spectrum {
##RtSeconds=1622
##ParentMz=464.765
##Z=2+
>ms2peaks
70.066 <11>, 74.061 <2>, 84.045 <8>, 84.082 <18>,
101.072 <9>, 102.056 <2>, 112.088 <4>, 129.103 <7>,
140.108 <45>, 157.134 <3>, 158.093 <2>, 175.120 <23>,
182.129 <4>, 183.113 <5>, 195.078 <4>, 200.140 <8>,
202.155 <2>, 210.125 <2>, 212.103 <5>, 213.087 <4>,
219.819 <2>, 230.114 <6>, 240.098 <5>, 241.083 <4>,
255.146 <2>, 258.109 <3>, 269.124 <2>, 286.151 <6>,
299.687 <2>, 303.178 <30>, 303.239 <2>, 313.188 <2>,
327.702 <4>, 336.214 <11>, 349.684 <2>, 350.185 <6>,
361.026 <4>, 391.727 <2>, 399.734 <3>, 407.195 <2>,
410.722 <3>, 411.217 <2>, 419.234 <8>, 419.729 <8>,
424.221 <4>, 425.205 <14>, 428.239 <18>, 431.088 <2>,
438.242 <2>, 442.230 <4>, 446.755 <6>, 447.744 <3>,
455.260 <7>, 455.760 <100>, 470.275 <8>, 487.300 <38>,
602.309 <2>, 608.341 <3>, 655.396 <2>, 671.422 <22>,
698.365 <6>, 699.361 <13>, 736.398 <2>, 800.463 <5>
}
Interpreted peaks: {"84.05": "immonium E-H2O", "101.07": "a1", "102.06": "immonium E", "112.09": "immonium R-NH3", "158.09": "y1-NH3", "175.12": "y1", "230.11": "a2", "240.10": "b2-H2O", "241.08": "b2-NH3", "258.11": "b2", "286.15": "y2-NH3", "303.18": "y2", "313.19": "int ALQ", "327.70": "y5-NH3++", "336.21": "y5++", "391.73": "y6-H2O++", "424.22": "b3-H2O", "425.21": "b3-NH3", "442.23": "b3", "455.76": "precursor-H2O++", "470.28": "y4-NH3", "487.30": "y4", "608.34": "b5-H2O", "671.42": "y5", "736.40": "b6-H2O", "800.46": "y6"}
Sequence: QEK[+56.0262]ALQR [fairly confident, 90%]
Modified residues: propionylation on K3
Molecular formula: C39H69N13O13
Calculated mass: 927.5138 Da
Matched intensity: 58%
Bonds covered: 5 of 6
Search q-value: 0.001
Protein: Zinc finger protein 804A (ZNF804A, Q7Z570)
Species: Homo sapiens
Neutral mass: 927.515 Da
Order not fixed by the main ion series: A4-L5

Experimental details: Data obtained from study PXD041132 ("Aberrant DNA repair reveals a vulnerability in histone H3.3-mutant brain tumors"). Organism(s): Homo sapiens. Conditions of this sample: strain: U2OS; material: cells (histone gel bands from total extract). The digest was prepared with trypsin. Data were collected with HCD fragmentation on Q Exactive HF.